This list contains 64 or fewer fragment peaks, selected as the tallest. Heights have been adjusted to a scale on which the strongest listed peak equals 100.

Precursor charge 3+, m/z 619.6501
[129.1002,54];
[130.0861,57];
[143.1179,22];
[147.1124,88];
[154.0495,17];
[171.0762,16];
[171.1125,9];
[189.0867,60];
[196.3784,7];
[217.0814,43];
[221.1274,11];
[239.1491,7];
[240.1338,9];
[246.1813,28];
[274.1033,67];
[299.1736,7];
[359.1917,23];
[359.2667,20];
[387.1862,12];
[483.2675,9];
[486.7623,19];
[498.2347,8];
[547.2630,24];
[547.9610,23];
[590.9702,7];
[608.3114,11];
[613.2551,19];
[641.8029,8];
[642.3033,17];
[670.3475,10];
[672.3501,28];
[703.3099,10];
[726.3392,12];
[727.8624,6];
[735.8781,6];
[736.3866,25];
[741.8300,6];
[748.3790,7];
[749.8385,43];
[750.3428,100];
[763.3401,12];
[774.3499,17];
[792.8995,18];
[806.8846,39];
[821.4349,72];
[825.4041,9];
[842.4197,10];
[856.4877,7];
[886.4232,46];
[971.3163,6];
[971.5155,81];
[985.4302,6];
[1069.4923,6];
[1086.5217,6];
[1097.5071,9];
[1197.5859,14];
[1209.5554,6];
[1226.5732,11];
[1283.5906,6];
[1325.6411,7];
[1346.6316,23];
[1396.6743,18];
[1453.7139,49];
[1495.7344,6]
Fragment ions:
y_1	147.11
y_2	246.18
y_3	359.27
y_7	856.49
y_8	971.52
y_12++	735.88
b_2	217.08
b_3	274.10
b_4	387.19
b_8	886.42
b_13++	749.84
y_1-H2O	129.10
y_1-NH3	130.09
y_10-NH3	1197.59
y_12-NH3	1453.71
a_2	189.09
a_4	359.19
GI-CO internal	143.12
GI internal	171.11
Best candidate: SEGIQKQDDRPEDIVK, 0.99
Modifications: none | Elemental formula: C77H129N23O30 | Monoisotopic mass: 1855.9276 Da | Precursor mass error: +0.5 ppm | Matched intensity: 51% | Backbone bonds with an ion: 8 of 15 | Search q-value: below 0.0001 | Source protein: Uncharacterized protein (SMACR_08461, A0A8S8ZEN4) | Residues: 249-264 | Neutral mass: 1855.928 Da | Stretches of unproven order: S1-E2, Q5-D8, R10-D13

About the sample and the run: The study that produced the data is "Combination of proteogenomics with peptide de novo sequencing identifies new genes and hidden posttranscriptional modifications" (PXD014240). The analysed material came from Sordaria macrospora. Sample details: strain: R19027 (wild type); genotype: wild type; genome: PRJNA391581; material: mycelium; time: 7 days; medium: BMM liquid medium; method: trypsin digestion, pH 8. Enzymatic digestion was performed using trypsin.